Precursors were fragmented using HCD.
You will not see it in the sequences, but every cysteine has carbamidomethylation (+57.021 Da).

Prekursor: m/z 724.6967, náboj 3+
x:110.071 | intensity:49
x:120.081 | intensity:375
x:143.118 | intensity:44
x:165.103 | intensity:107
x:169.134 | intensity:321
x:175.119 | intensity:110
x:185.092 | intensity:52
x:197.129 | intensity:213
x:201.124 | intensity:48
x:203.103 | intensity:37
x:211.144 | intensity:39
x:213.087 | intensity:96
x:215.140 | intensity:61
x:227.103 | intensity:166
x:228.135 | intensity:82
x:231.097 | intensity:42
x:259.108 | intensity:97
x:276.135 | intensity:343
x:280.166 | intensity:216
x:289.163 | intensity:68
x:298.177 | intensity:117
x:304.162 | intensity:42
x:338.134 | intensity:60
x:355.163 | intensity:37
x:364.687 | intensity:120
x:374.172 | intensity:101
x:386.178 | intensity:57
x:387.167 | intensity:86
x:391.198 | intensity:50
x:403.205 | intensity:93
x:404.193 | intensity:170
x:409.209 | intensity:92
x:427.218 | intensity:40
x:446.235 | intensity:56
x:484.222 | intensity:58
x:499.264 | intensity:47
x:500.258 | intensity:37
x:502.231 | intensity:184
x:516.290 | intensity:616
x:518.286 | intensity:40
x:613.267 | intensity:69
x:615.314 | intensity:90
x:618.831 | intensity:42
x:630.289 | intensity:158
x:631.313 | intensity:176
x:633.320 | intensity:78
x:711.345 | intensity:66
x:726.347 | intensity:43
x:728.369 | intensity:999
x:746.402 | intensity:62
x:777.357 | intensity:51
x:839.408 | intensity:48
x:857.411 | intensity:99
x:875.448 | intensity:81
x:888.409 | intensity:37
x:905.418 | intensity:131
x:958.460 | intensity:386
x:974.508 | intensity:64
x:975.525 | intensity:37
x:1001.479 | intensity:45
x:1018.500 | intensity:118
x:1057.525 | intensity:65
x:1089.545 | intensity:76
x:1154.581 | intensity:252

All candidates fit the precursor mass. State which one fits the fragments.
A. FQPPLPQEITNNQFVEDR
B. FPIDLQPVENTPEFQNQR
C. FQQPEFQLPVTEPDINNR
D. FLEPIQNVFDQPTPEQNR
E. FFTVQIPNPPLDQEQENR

Select C (FQQPEFQLPVTEPDINNR).

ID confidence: confident, 99%
Peak labels: 175.119 y1, 289.163 y2, 403.205 y3, 516.290 y4, 631.313 y5, 728.369 y6, 364.687 y6^2, 857.411 y7, 958.460 y8, 1057.525 y9, 1154.581 y10, 276.135 b2, 404.193 b3, 630.289 b5, 777.357 b6, 905.418 b7, 1018.500 b8, 499.264 y4-NH3, 711.345 y6-NH3, 839.408 y7-H2O, 259.108 b2-NH3, 387.167 b3-NH3, 484.222 b4-NH3, 613.267 b5-NH3, 1001.479 b8-NH3, 169.134 internal-PV-CO, 185.092 internal-PD-CO, 197.129 internal-PV, 201.124 internal-VT, 203.103 internal-TE-CO, 211.144 internal-LP, 213.087 internal-PD, 227.103 internal-PE, 228.135 internal-IN, 231.097 internal-TE, 280.166 internal-PVT-H2O, 298.177 internal-PVT, 355.163 internal-QPE, 374.172 internal-PEF, 427.218 internal-PVTE, 502.231 internal-QPEF, 615.314 internal-PEFQL, 120.081 immonium F